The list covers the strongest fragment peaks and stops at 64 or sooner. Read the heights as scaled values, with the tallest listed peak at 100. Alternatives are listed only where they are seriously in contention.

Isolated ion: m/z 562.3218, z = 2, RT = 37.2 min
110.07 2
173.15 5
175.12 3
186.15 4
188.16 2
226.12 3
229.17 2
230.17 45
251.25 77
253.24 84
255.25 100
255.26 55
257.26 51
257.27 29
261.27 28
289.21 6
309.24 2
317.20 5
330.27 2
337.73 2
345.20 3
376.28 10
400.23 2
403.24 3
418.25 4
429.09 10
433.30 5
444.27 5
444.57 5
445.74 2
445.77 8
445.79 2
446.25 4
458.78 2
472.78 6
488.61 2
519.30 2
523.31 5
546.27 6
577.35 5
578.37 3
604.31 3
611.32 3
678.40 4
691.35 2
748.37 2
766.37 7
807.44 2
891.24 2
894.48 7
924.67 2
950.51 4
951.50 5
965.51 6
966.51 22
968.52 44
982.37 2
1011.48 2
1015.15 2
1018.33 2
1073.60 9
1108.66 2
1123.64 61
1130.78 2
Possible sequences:
1. (tmt)-SETGSGK(tmt) - 85%
Molecular formula: C41[13C]8H84N10[15N]2O17 | Monoisotopic mass: 1122.6286 Da | Error: +0.4 ppm | Bonds covered: 6 of 6 | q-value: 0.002 | Precursor neutral mass: 1122.629 Da | Peptide ends: one end was not made by the enzyme
Annotated peaks:
mz,ion
230.17,whole tag
289.21,a1
317.20,b1
376.28,y1
418.25,a2
433.30,y2
446.25,b2
519.30,a3
577.35,y4
604.31,b4
678.40,y5
691.35,b5
748.37,b6
807.44,y6
1123.64,precursor

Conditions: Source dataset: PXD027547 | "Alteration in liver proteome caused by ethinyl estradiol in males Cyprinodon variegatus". Species sampled: Cyprinodon variegatus. Experimental condition: run type: fraction series; material: liver; sex: male; TMT mix: 5 ethinyl estradiol 100 ng/L pools and 5 solvent control (DMSO) pools; time: 7 days exposure. Enzyme: trypsin. Data acquired on LTQ Orbitrap Elite.